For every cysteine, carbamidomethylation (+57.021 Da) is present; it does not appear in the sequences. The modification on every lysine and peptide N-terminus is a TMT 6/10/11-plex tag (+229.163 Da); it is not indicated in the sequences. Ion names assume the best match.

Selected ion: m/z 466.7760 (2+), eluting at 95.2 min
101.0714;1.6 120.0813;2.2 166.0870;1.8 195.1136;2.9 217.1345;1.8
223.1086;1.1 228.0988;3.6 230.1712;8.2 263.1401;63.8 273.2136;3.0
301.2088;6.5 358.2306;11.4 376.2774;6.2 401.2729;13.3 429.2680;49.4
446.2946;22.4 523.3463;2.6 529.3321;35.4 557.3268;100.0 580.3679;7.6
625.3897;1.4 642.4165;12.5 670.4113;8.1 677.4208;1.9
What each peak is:
- 166.0870: y1 +F
- 263.1401: y2 +P
- 301.2088: b1 +A
- 358.2306: b2 +G
- 429.2680: b3 +A
- 557.3268: b4 +Q
- 670.4113: b5 +I
- 273.2136: a1
- 401.2729: a3
- 529.3321: a4
- 642.4165: a5
- 101.0714: imm(Q)
- 120.0813: imm(F)
- 230.1712: cleaved tag
Sequence: AGAQIPF, very high, 99%
Theoretical neutral mass: 931.5330 Da
Matched intensity: 86%
Bonds covered: 6 of 6
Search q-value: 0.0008
Organism: Desulfitobacterium hafniense
Cleavage: one end was not made by the enzyme

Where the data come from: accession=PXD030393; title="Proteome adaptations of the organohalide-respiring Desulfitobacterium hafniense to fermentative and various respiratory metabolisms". The sample originates from Desulfitobacterium hafniense DCB-2. The sample: strain: DCB-2; material: cells; extract: OFF-Gel peptide fraction; fraction: 03. Proteolytic enzyme: trypsin. Measured on Orbitrap Fusion Lumos (HCD).